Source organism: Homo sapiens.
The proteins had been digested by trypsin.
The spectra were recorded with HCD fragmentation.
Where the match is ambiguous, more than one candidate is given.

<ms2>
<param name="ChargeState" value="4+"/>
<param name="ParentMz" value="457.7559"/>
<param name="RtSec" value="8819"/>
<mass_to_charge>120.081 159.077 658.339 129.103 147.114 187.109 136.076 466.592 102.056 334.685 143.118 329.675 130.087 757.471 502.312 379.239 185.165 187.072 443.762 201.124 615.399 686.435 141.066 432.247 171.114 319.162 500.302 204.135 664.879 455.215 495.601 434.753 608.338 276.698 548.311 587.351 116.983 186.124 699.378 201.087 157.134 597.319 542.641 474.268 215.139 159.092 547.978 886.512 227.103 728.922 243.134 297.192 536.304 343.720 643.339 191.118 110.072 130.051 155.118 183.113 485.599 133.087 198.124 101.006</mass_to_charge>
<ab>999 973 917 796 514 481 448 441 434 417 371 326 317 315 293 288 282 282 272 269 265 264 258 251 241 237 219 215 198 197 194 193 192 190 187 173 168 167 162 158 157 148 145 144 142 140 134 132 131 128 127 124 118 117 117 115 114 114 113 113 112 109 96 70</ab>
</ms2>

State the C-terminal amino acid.
That is lysine (K).

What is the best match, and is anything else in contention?
DANAKLSELEAALQRAK
Chance of being right: 99%

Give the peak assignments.
147.11 → y1+
502.31 → y4+
615.40 → y5+
686.44 → y6+
343.72 → y6++
757.47 → y7+
379.24 → y7++
886.51 → y8+
443.76 → y8++
500.30 → y9++
608.34 → y11++
664.88 → y12++
728.92 → y13++
547.98 → y15+++
187.07 → b2+
129.10 → y1-H2O+
130.09 → y1-NH3+
201.12 → y2-NH3+
434.75 → y8-H2O++
159.08 → a2+
102.06 → imm E
548.31 → y15+++ isotope

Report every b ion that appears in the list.
b2.